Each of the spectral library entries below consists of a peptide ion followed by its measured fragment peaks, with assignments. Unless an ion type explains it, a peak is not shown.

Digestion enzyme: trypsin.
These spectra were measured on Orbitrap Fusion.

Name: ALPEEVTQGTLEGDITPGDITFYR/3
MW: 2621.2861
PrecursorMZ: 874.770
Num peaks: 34
157.133 3 a2
175.118 3 y1
199.107 3 int. TP
215.138 2 int. TL
227.102 6 int. PE
270.108 5 int. PGD
338.181 2 y2
356.145 11 int. PEE
383.192 2 int. PGDI
387.186 5 int. GDIT
415.182 3 int. LEGD
455.214 12 int. PEEV
484.745 32 y8++
535.268 7 y9++
540.267 4 b5
556.264 2 int. PEEVT
586.296 9 y4
639.334 12 b6
684.315 6 int. PEEVTQ
699.379 12 y5
740.380 3 b7
814.407 6 y6
850.431 2 b8-H2O
868.436 6 b8
871.430 14 y7
968.481 100 y8
1008.496 3 b10-H2O
1009.501 3 b10-H2O isotope
1026.503 5 b10
1069.527 39 y9
1121.586 4 b11-H2O
1182.613 5 y10
1354.656 7 y12
1440.682 7 b14
Certainty: 0.99

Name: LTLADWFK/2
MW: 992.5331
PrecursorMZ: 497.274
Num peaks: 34
120.081 2 imm F
129.102 4 y1-H2O
130.086 2 y1-NH3
147.113 6 y1
157.133 3 int. LA-CO
159.092 8 imm W
185.128 3 int. LA
187.144 74 a2
197.128 18 b2-H2O
215.139 44 b2
274.119 2 int. DW-CO
276.171 2 y2-H2O
286.176 2 int. TLA
294.181 21 y2
300.156 8 int. LAD
302.113 5 int. DW
306.161 3 int. WF-CO
310.213 10 b3-H2O
334.155 3 int. WF
373.151 8 int. ADW
390.208 4 y6++
401.205 2 int. TLAD
449.183 2 int. DWF
463.237 1 y3-NH3
480.261 23 y3
486.235 5 int. LADW
488.269 4 precursor-H2O++
520.219 4 int. ADWF
595.288 20 y4
666.325 58 y5
761.399 1 y6-H2O
779.408 100 y6
862.445 3 y7-H2O
880.456 41 y7
Certainty: 0.98

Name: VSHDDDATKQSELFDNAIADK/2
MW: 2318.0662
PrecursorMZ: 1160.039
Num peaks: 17
333.175 36 y3
446.262 30 y4
554.222 29 b5
631.341 54 y6
669.255 35 b6
740.286 26 b7
841.341 31 b8
893.444 33 y8
969.412 36 b9
993.950 55 b18++
1079.484 32 b10-H2O
1086.990 54 b20++
1151.044 60 precursor-H2O++
1151.529 64 precursor-NH3++
1152.024 100 precursor-NH3++ isotope
1222.577 44 y11
1350.651 42 y12
Certainty: 0.99

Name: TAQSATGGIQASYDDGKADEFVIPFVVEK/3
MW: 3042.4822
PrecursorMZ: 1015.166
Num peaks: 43
173.091 13 b2
200.102 5 int. AQ
216.097 8 int. QS
245.128 7 int. PF
276.155 7 y2
287.133 5 int. AQS
301.150 11 b3
344.197 8 int. PFV
370.172 9 b4-H2O
375.223 12 y3
388.182 8 b4
441.208 10 b5-H2O
443.265 6 int. PFVV
459.219 8 b5
474.292 5 y4
542.257 7 b6-H2O
560.268 4 b6
572.307 9 int. PFVVE
718.413 100 y6
769.379 5 b9-H2O
787.396 6 b9
789.432 6 y14++
831.495 23 y7
930.567 9 y8
985.992 7 y17++
1029.501 9 y18++
1030.005 14 y18++ isotope
1065.023 15 y19++
1077.635 8 y9
1120.540 14 y20-NH3++
1129.057 18 y20++
1185.585 7 y21++
1206.675 9 y10
1214.099 11 y22++
1242.614 35 y23++
1284.636 5 y24-NH3++
1293.140 42 y24++
1321.698 7 y11
1328.649 19 y25++
1363.666 8 y26-NH3++
1372.175 27 y26++
1392.737 10 y12
1577.841 6 y14
Certainty: 0.99

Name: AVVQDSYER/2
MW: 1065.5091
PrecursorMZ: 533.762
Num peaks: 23
136.076 8 imm Y
143.118 83 a2
171.113 70 b2
175.119 18 y1
200.139 3 int. VQ-CO
228.134 27 int. VQ
244.092 3 int. QD
270.181 12 b3
304.162 5 y2
343.161 8 int. VQD
390.169 12 y6-H2O++
399.175 12 y6++
440.195 8 y7-NH3++
448.709 24 y7++
467.226 6 y3
554.257 38 y4
651.271 2 y5-H2O
669.283 100 y5
779.331 7 y6-H2O
780.316 23 y6-NH3
797.340 89 y6
879.390 2 y7-NH3
896.408 90 y7
Certainty: 0.99